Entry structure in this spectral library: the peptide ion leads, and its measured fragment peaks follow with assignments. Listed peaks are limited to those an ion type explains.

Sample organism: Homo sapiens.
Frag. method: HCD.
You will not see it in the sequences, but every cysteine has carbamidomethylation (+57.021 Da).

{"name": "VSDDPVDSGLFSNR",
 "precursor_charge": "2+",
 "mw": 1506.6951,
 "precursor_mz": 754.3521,
 "mass": [159.11, 175.12, 187.11, 284.12, 289.16, 302.13, 312.15, 318.09, 376.19, 399.15, 417.16, 514.21, 523.26, 537.26, 546.28, 603.79, 613.28, 636.34, 661.30, 693.37, 704.82, 705.32, 728.31, 745.35, 745.85, 780.40, 815.33, 895.42, 985.44, 994.49, 1091.55, 1132.52, 1206.58, 1321.60],
 "rel": [6, 4, 20, 4, 5, 6, 12, 15, 25, 4, 64, 12, 31, 6, 71, 15, 18, 12, 4, 29, 5, 6, 13, 17, 19, 29, 4, 55, 6, 14, 100, 4, 16, 16],
 "label": ["a2", "y1", "b2", "b3-H2O", "y2", "b3", "internal DPV", "internal SDD", "y3", "b4-H2O", "b4", "b5", "y4", "y10-H2O++", "y10++", "y11++", "b6", "y5", "y12++", "y6", "y13++", "y13++ isotope", "b7", "parent-H2O++", "parent-H2O++ isotope", "y7", "b8", "y8", "b10", "y9", "y10", "b11", "y11", "y12"]}
Reliability: confident, 99%

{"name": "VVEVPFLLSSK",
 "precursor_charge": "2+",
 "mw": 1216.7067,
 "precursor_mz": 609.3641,
 "mass": [120.08, 129.10, 130.09, 147.11, 171.15, 183.11, 199.15, 199.18, 201.12, 211.11, 217.14, 227.18, 229.12, 234.15, 245.13, 300.19, 310.18, 321.18, 328.19, 358.22, 396.24, 399.27, 416.25, 427.25, 434.26, 471.30, 547.35, 558.33, 694.42, 773.46, 791.47, 890.54, 1001.58, 1019.59, 1118.66],
 "rel": [4, 4, 2, 3, 70, 5, 54, 6, 9, 1, 7, 5, 13, 2, 13, 3, 2, 11, 51, 21, 13, 3, 2, 3, 12, 8, 10, 6, 6, 5, 100, 19, 7, 46, 5],
 "label": ["imm. F", "y1-H2O", "y1-NH3", "y1", "a2", "internal LS-H2O", "b2", "internal LL-CO", "internal LS", "internal VE-H2O", "internal PF-CO", "internal LL", "internal VE", "y2", "internal PF", "a3", "b3-H2O", "y3", "b3", "internal PFL", "y7++", "a4", "y4-H2O", "b4", "y4", "internal PFLL", "y5", "internal PFLLS", "y6", "y7-H2O", "y7", "y8", "y9-H2O", "y9", "y10"]}
Reliability: confident, 99%